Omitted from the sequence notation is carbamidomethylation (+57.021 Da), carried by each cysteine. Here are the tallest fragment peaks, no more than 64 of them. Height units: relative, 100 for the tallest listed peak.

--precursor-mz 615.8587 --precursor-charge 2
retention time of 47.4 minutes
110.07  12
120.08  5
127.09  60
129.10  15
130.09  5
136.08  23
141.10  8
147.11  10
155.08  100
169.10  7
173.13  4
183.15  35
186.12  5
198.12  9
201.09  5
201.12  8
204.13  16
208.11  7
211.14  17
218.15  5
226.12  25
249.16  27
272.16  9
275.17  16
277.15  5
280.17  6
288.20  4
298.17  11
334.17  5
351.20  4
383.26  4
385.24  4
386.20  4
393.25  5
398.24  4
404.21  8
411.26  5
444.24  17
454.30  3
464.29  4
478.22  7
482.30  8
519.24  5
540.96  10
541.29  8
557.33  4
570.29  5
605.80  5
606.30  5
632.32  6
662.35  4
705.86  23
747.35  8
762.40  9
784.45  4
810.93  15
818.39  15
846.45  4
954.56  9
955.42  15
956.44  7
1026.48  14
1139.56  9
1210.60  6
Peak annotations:
* 147.11 = y1
* 218.15 = y2
* 444.24 = y4
* 557.33 = y5
* 784.45 = y7
* 954.56 = y9
* 277.15 = b2
* 334.17 = b3
* 129.10 = y1-H2O
* 130.09 = y1-NH3
* 201.12 = y2-NH3
* 249.16 = a2
* 136.08 = Imm-Y
Likeliest peptide: YIGINLLPEAK
Conf.: strong, 95%
Other candidates: none
Formula: C58H95N13O16
Calculated mass: 1229.7020 Da
Share of listed intensity explained: 19%
Termini: one end was not made by the enzyme
Residues whose order the peaks leave open: Y1-I2, N5-L6, P8-E9

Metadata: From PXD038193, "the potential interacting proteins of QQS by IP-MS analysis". Species: Arabidopsis thaliana. Sample details: material: anthers; time: flower stage 12-15; genotype: wild type; extract: anti-FLAG immunoprecipitation. Digest: trypsin. How were the spectra acquired? On LTQ, using HCD.